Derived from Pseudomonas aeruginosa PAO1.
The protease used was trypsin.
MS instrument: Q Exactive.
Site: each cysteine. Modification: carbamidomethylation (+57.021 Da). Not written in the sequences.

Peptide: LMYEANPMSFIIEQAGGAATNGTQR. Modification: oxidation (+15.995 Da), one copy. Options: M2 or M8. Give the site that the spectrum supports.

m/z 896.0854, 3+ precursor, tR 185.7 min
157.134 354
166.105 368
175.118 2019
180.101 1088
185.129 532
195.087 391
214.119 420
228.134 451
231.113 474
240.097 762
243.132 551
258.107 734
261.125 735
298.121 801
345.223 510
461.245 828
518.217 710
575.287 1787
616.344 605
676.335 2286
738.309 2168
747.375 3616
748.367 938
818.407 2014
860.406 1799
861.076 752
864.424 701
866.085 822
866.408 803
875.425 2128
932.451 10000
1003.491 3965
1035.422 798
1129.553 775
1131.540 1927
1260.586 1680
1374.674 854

Site = M2; peptide = LM[Oxidation]YEANPMSFIIEQAGGAATNGTQR. The ion evidence from b2 at 261.125 and b6 at 738.309 matches a modified M2 and not a modification on M8.

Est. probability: 90%
Fragment matches: y1 at 175.118 | int. EQ-H2O at 240.097 | int. IE at 243.132 | int. EQ at 258.107 | b2 at 261.125 | y4 at 461.245 | y5 at 575.287 | y6 at 676.335 | b6 at 738.309 | y7 at 747.375 | y8 at 818.407 | y9 at 875.425 | y10 at 932.451 | y11 at 1003.491 | b9-H2O at 1035.422 | y12 at 1131.540 | y13 at 1260.586